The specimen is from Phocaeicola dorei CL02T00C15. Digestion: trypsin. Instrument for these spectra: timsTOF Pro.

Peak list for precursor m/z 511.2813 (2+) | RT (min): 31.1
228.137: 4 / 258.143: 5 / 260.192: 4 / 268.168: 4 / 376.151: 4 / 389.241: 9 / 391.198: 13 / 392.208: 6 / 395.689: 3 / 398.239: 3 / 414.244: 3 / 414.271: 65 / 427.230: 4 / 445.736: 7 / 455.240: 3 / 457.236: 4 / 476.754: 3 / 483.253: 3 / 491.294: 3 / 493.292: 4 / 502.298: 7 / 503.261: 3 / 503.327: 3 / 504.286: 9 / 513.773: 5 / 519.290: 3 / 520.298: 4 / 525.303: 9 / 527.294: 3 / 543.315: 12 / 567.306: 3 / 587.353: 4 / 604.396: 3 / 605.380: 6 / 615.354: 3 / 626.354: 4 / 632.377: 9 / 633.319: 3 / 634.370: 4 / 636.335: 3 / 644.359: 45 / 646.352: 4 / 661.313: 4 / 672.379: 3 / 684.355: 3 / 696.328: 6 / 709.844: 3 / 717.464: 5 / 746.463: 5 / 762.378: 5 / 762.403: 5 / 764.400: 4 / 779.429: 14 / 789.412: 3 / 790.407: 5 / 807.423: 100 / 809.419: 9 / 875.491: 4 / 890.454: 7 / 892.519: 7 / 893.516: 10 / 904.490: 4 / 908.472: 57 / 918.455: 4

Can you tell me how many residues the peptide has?
9 residues.

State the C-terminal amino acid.
Lysine, written K.

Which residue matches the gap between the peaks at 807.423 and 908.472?
The spacing comes out at 101.049. That corresponds to threonine (T), residue mass 101.048.

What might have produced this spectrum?
ITYTEPGLK
Est. probability: 99%

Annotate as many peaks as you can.
260.192 is y2, 414.271 is y4, 543.315 is y5, 644.359 is y6, 807.423 is y7, 908.472 is y8, 762.378 is b7, 525.303 is y5-H2O, 626.354 is y6-H2O, 789.412 is y7-H2O, 790.407 is y7-NH3, 890.454 is y8-H2O, 445.736 is y8-H2O²⁺
Likely co-fragmented peptide: KLNYLIEK/2 at m/z 510.81, with 389.241 is y3, 519.290 is b4, 632.377 is b5, 779.429 is y6, 892.519 is y7